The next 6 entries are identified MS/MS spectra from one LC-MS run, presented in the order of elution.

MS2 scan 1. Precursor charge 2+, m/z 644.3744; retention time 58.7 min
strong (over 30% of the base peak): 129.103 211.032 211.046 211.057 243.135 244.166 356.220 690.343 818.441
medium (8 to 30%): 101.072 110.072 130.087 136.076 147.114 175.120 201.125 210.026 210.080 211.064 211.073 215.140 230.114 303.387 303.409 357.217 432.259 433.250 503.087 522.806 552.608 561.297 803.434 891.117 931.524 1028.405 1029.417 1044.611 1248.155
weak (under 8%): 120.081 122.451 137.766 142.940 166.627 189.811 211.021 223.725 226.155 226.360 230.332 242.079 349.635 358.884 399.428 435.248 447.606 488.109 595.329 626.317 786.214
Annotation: 147.114 y1, 432.259 y3, 561.297 y4, 690.343 y5, 818.441 y6, 931.524 y7, 1044.611 y8, 522.806 y8^2+, 243.135 b2, 356.220 b3, 129.103 y1-18, 130.087 y1-17, 215.140 a2
Top hit: IEIIKEEERK with an M+1 precursor
ID confidence: very strong, 99%
Close rivals: n/a
From protein: Mitochondrial proton/calcium exchanger protein (Letm1, P91927); Position in protein: 493-502; Taxon: Drosophila melanogaster; Stretches of unproven order: I1-E2, E8-R9

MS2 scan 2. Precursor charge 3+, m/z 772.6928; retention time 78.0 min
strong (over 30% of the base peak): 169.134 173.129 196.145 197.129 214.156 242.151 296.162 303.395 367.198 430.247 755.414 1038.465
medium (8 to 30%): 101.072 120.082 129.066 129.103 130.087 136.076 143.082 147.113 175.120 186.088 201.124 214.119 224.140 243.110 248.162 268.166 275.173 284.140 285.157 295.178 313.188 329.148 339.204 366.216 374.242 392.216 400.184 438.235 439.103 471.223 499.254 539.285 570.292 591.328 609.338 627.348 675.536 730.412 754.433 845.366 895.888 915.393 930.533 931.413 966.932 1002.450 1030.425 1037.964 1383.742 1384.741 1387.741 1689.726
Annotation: 147.113 y1, 248.162 y2, 392.216 y4, 539.285 y5, 915.393 y8, 1689.726 y15, 845.366 y15^2+, 895.888 y16^2+, 931.413 y17^2+, 966.932 y18^2+, 1002.450 y19^2+, 1037.964 y20^2+, 242.151 b2, 313.188 b3, 627.348 b7, 129.103 y1-18, 130.087 y1-17, 224.140 b2-18, 295.178 b3-18, 296.162 b3-17, 366.216 b4-18, 367.198 b4-17, 438.235 b5-17, 609.338 b7-18, 101.072 a1, 214.156 a2, 143.082 internal AA, 169.134 internal PV-28, 186.088 internal AN, 197.129 internal PV, 214.119 internal AAA, 243.110 internal NQ, 268.166 internal PVA, 285.157 internal VAN, 120.082 Imm-F, 1038.465 y20^2+ isotope
Top hit: QIAAAATPVANQQDSC(+57.02)EFGSTK, carrying a sodium ion in place of a proton (+21.982 Da) at an undetermined site
ID confidence: strong, 90%
Close rivals: n/a
From protein: Phosphate carrier protein, mitochondrial (Mpcp2, Q9XZE4); Position in protein: 39-60; Taxon: Drosophila melanogaster

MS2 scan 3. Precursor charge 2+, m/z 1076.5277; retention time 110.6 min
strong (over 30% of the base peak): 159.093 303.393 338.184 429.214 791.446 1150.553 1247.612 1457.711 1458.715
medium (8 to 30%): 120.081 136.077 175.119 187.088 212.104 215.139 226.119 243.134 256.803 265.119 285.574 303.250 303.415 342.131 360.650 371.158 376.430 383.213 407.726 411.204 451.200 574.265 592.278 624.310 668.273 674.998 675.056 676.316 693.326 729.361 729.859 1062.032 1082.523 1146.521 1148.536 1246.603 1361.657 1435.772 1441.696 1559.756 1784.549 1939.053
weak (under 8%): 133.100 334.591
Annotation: 175.119 y1, 338.184 y2, 791.446 y6, 1246.603 y10, 1457.711 y12, 729.361 y12^2+, 243.134 b2, 429.214 b3, 592.278 b4, 693.326 b5, 411.204 b3-18, 574.265 b4-18, 215.139 a2, 212.104 internal PN, 265.119 internal YT, 342.131 internal EDP, 451.200 internal WYT, 136.077 Imm-Y, 159.093 Imm-W, 729.859 y12^2+ isotope, 1247.612 y10 isotope, 1458.715 y12 isotope
Top hit: ELWYTPNPNEDPIKDYR with an M+2 precursor
ID confidence: very strong, 99%
Close rivals: n/a
Stretches of unproven order: E1-L2, P6-N7, P8-D11, P12-D15

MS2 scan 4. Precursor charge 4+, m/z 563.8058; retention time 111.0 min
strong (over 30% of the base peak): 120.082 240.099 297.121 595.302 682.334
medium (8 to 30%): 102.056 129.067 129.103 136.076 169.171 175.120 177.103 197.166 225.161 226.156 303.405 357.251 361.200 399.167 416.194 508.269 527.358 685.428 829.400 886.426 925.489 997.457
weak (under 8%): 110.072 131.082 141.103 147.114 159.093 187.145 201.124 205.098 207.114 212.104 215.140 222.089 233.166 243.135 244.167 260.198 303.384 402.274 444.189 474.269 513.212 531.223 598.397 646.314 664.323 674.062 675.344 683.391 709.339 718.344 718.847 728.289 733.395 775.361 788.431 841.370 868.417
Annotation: 260.198 y2, 357.251 y3, 527.358 y5, 598.397 y6, 685.428 y7, 683.391 b6, 718.344 b13-18^2+, 102.056 Imm-E, 110.072 Imm-H, 718.847 b13-18^2+ isotope
Top hit: ILRGQDHC(+57.02)GIESSISAGLPKL with an M+1 precursor
ID confidence: strong, 90%
Close rivals: n/a
From protein: Cathepsin B, isoform A (CtsB, Q9VY87); Position in protein: 320-340; Taxon: Drosophila melanogaster; Stretches of unproven order: I1-D6, H7-I14, G17-L18, K20-L21

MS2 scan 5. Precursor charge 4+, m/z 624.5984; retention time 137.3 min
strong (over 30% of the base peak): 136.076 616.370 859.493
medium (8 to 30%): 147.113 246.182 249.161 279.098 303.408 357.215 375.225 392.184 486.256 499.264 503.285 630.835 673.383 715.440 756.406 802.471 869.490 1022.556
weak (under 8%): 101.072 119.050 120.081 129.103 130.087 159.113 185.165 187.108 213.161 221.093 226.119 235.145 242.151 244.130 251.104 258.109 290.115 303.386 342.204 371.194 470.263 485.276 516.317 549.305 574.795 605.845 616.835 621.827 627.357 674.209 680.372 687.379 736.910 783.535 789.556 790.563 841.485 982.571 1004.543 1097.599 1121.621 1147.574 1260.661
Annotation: 147.113 y1, 246.182 y2, 375.225 y3, 503.285 y4, 616.370 y5, 715.440 y6, 802.471 y7, 859.493 y8, 1022.556 y9, 1121.621 y10, 499.264 b4, 627.357 b5, 756.406 b6, 869.490 b7, 982.571 b8, 1097.599 b9, 549.305 b9^2+, 1260.661 b10, 630.835 b10^2+, 687.379 b11^2+, 736.910 b12^2+, 129.103 y1-18, 130.087 y1-17, 357.215 y3-18, 485.276 y4-18, 486.256 y4-17, 841.485 y8-18, 1004.543 y9-18, 621.827 b10-18^2+, 159.113 internal SV-28, 185.165 internal IV-28, 187.108 internal SV, 213.161 internal IV, 221.093 internal YG, 242.151 internal IQ, 244.130 internal DK, 251.104 internal DY-28, 258.109 internal QE, 279.098 internal DY, 342.204 internal LID, 371.194 internal IQE, 392.184 internal IDY, 470.263 internal VIQE, 101.072 Imm-Q, 136.076 Imm-Y
Top hit: NRLDKELIDYIVYGSVIQEVK with an M+1 precursor
ID confidence: very strong, 99%
Close rivals: n/a
From protein: acetyl-CoA C-acyltransferase (Mtpbeta, Q9W1H8); Position in protein: 81-101; Taxon: Drosophila melanogaster; Stretches of unproven order: N1-D4

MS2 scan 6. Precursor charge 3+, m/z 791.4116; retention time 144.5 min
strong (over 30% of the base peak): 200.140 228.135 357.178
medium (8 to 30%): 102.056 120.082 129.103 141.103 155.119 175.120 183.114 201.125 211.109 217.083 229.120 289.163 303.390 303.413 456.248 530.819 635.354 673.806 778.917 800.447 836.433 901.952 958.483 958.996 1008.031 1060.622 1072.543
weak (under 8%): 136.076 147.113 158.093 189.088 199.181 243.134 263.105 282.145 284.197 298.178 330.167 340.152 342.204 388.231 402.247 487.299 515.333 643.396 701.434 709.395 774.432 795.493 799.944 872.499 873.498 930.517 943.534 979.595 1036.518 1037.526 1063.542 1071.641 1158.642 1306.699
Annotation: 175.120 y1, 635.354 y5, 1060.622 y9, 530.819 y9^2+, 778.917 y13^2+, 836.433 y14^2+, 901.952 y15^2+, 1008.031 y17^2+, 1072.543 y18^2+, 228.135 b2, 357.178 b3, 456.248 b4, 158.093 y1-17, 774.432 y6-17, 873.498 y7-17, 930.517 y8-17, 1158.642 y10-17, 1063.542 y18-18^2+, 211.109 b2-17, 340.152 b3-17, 200.140 a2, 183.114 internal SL-18, 201.125 internal SL, 229.120 internal EV, 243.134 internal IE, 263.105 internal FD, 298.178 internal PSL, 342.204 internal IEV, 102.056 Imm-E, 120.082 Imm-F, 136.076 Imm-Y
Top hit: NIEVLMDSFFDLGVRPSLYR with an M+1 precursor
ID confidence: strong, 90%
Close rivals: n/a
From protein: Probable cytochrome P450 12c1, mitochondrial (Cyp12c1, Q9VVR9); Position in protein: 235-254; Taxon: Drosophila melanogaster; Stretches of unproven order: N1-I2, S8-D11, L12-R15, P16-Y19

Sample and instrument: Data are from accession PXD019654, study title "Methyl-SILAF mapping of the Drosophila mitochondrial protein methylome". The sample comes from Drosophila melanogaster. Protease: trypsin. For these spectra the fragmentation method was HCD.